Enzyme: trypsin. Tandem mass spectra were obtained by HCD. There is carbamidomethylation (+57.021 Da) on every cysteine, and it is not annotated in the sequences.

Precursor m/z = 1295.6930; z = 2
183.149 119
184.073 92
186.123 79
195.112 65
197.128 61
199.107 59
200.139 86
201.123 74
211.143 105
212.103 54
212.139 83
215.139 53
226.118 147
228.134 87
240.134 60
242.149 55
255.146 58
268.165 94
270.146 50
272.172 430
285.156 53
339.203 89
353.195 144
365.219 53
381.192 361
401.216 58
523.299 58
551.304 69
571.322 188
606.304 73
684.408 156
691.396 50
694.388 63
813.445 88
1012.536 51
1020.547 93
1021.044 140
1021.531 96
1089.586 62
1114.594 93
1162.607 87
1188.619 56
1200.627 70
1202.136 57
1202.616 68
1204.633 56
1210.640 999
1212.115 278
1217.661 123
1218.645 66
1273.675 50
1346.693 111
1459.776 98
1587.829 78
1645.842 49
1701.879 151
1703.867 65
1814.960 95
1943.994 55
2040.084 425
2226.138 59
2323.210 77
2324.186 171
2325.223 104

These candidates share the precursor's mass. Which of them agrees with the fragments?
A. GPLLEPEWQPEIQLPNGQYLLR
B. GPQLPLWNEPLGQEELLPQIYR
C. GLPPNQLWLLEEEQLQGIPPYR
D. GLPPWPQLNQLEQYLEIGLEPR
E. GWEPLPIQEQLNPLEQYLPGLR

Option D, GLPPWPQLNQLEQYLEIGLEPR. Count of matched b and y ions: 3 for A, 1 for B, 6 for C, 20 for D and 0 for E.

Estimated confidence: secure
Ions assigned: 183.149: int. LP-CO, 195.112: int. PP, 200.139: int. LN-CO, 211.143: int. LP, 226.118: int. PQ, 228.134: int. LN, 242.149: int. QL, 255.146: y2-NH3, 268.165: b3, 272.172: y2, 339.203: int. PQL, 365.219: b4, 381.192: int. PPW, 401.216: y3, 523.299: a5, 551.304: b5, 571.322: y5, 606.304: int. PPWPQ, 684.408: y6, 694.388: int. PQLNQL, 813.445: y7, 1020.547: y17^2+, 1021.044: y17^2+ 13C, 1089.586: y9, 1200.627: y10-NH3, 1202.136: y20-NH3^2+, 1210.640: y20^2+, 1217.661: y10, 1346.693: y11, 1459.776: y12, 1587.829: y13, 1701.879: y14, 1814.960: y15, 2040.084: y17, 2226.138: y18, 2323.210: y19